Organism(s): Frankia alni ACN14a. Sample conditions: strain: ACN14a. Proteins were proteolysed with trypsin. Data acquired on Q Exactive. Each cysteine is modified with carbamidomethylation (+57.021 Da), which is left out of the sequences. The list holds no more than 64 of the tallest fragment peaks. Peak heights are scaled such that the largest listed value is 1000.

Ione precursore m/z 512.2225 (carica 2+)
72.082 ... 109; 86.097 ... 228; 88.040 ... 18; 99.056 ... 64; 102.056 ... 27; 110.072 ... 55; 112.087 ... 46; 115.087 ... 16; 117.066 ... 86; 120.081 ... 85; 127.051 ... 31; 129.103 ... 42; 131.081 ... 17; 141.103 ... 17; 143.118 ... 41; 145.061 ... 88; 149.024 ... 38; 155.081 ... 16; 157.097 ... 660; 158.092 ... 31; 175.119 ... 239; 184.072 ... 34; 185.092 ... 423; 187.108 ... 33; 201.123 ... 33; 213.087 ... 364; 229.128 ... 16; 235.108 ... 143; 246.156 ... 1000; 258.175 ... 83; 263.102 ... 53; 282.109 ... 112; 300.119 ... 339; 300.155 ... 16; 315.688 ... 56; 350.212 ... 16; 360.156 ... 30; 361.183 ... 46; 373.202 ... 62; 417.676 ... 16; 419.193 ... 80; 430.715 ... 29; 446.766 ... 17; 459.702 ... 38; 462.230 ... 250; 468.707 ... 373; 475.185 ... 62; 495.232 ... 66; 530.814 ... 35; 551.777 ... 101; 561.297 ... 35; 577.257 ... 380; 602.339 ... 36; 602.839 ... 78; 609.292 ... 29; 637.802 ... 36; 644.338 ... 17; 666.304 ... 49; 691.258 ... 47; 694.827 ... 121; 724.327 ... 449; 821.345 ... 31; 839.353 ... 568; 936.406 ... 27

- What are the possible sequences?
  SPDFDTDAR (very high)

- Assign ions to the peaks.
  Imm-D = 88.040, Imm-R-NH3 = 112.087, Imm-F = 120.081, a2 = 157.097, y1-NH3 = 158.092, y1 = 175.119, b2 = 185.092, internal PD = 213.087, y2-NH3 = 229.128, internal DF-CO = 235.108, y2 = 246.156, internal DF = 263.102, b3-H2O = 282.109, b3 = 300.119, internal PDF = 360.156, y3 = 361.183, y8-H2O 2+ = 459.702, y4 = 462.230, y8 2+ = 468.707, internal PDFD = 475.185, y5 = 577.257, internal PDFDTD = 691.258, y6 = 724.327, y7-H2O = 821.345, y7 = 839.353, y8 = 936.406

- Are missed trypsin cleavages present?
  Missed sites: 0.